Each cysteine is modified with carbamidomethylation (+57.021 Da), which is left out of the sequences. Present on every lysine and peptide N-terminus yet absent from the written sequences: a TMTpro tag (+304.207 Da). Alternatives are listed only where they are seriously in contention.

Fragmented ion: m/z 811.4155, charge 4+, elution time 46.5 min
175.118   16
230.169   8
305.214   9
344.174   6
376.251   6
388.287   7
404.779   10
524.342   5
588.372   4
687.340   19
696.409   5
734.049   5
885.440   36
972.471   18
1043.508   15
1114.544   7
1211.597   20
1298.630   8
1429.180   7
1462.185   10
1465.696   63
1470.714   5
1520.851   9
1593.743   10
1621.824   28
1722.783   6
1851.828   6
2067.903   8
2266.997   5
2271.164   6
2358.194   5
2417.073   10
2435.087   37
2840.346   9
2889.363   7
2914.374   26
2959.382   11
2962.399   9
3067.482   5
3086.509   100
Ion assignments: 175.118: y1 +R, 687.340: y6, 344.174: y6++, 885.440: y8 +PT, 972.471: y9 +S, 1043.508: y10 +A, 1114.544: y11 +A, 1211.597: y12 +P, 1298.630: y13 +S, 1470.714: y15 +AT, 1722.783: y17 +E(na)T, 1851.828: y18 +E, 2067.903: y20 +SE, 2266.997: y22 +AQ, 2435.087: y24 +PA, 376.251: b1 +A, 404.779: b2++ +K, 524.342: b5++ +PAA, 588.372: b6++ +Q, 696.409: b8++ +SE, 1520.851: b9 +E, 2271.164: b17, 2358.194: b18 +S, 2417.073: y24-H2O, 1621.824: parent++, 305.214: cleaved tag
Likeliest peptide: AKPAAQSEEETATSPAASPTPQSAER with a sodium ion in place of a proton (+21.982 Da); the site is not settled
Probability correct: 90%
Protein's organism: Mus musculus; Measured neutral mass: 3241.633 Da

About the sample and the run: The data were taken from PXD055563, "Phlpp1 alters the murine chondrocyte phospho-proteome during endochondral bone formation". Organism: Mus musculus. Conditions of this sample: material: chondrocytes; extract: total protein (unenriched); fraction: 12. The protease here was trypsin. Data were collected on Orbitrap Fusion Lumos.